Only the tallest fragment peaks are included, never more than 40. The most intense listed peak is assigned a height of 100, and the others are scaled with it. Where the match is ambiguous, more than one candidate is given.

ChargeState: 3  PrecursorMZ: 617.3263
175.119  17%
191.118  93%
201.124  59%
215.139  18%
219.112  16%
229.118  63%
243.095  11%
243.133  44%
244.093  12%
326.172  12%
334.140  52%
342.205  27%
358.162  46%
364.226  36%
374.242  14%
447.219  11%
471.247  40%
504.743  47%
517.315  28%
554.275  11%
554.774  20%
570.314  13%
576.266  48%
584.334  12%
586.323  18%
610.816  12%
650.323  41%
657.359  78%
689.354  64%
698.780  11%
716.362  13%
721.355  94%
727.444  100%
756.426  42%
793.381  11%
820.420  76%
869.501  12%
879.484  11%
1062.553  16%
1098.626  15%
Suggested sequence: AFDIEIVEIVAM[Oxidation]ENLK
Confidence: high
Mods: oxidation on M12
Formula: C83H136N18O27S
Calculated monoisotopic mass: 1848.9543 Da
Bonds covered: 10 of 15
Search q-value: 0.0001
From protein: 3,4-dihydroxy-2-butanone 4-phosphate synthase (ribA, Q6MIV8)
Protein's organism: Bdellovibrio bacteriovorus
Order not shown by the fragments: A1-F2, E8-I9, M12-E13, N14-K16
Assignments: 374.242 -> y3 +NLK, 650.323 -> y5 +M[Oxidation]E, 721.355 -> y6 +A, 820.420 -> y7 +V, 1062.553 -> y9 +EI, 219.112 -> b2 +AF, 334.140 -> b3 +D, 447.219 -> b4 +I, 576.266 -> b5 +E, 689.354 -> b6 +I, 586.323 -> y5-CH4SO, 657.359 -> y6-CH4SO, 756.426 -> y7-CH4SO, 191.118 -> a2, 342.205 -> int(EIV), 358.162 -> int(DIE), 471.247 -> int(DIEI)

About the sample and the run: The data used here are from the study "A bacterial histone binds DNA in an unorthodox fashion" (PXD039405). Sample details: organism: Bdellovibrio bacteriovorus; material: cells; extract: whole cell extract; method: Q Exactive, HCD, 120 min gradient. For digestion, trypsin was used. Dissociation method: HCD.